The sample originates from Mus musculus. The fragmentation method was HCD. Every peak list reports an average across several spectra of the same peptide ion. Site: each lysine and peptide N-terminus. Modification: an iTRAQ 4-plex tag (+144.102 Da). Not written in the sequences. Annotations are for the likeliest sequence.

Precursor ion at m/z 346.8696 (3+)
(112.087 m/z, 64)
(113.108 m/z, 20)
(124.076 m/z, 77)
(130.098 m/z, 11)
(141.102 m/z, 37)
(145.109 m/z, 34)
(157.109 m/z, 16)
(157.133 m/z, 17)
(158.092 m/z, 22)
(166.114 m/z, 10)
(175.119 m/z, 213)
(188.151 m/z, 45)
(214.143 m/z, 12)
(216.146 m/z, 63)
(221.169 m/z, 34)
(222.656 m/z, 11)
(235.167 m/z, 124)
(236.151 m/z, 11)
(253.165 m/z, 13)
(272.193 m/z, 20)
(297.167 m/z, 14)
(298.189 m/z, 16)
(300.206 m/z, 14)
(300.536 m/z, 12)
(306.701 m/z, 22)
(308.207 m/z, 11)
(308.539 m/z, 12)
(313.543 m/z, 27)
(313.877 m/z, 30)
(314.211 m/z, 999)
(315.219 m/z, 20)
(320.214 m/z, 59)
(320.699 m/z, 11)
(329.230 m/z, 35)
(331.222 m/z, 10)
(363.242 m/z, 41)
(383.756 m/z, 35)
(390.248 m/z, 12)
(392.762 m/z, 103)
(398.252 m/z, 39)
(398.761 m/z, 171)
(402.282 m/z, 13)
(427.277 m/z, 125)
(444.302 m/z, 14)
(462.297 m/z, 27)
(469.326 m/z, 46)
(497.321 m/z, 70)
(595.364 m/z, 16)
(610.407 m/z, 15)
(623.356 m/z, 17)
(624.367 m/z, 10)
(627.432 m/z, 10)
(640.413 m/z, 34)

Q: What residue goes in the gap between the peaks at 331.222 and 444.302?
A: The difference is 113.080, which corresponds to leucine or isoleucine (L/I), residue mass 113.084.

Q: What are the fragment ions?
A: 175.12 (y1); 331.22 (y2); 166.11 (y2++); 444.30 (y3); 222.66 (y3++); 216.15 (b1); 329.23 (b2); 157.11 (y1-H2O); 158.09 (y1-NH3); 427.28 (y3-NH3); 214.14 (y3-NH3++); 306.70 (y5-H3PO4++); 363.24 (y6-H3PO4++); 497.32 (b4-H3PO4); 610.41 (b5-H3PO4); 383.76 (b6-H3PO4++); 188.15 (a1); 314.21 (p-H3PO4+++); 112.09 (imm R-NH3); 145.11 (intact tag)

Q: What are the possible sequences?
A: AIVS[+79.9663]IRR
Estimated probability: 85%
Next best: ALVS[+79.9663]LRR - 15%

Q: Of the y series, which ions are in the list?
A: y1, y2 and y3.

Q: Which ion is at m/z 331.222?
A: The ion observed at m/z 331.222 is y2. It represents the last 2 residues (RR), charge 1+.

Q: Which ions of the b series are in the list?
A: b1 and b2.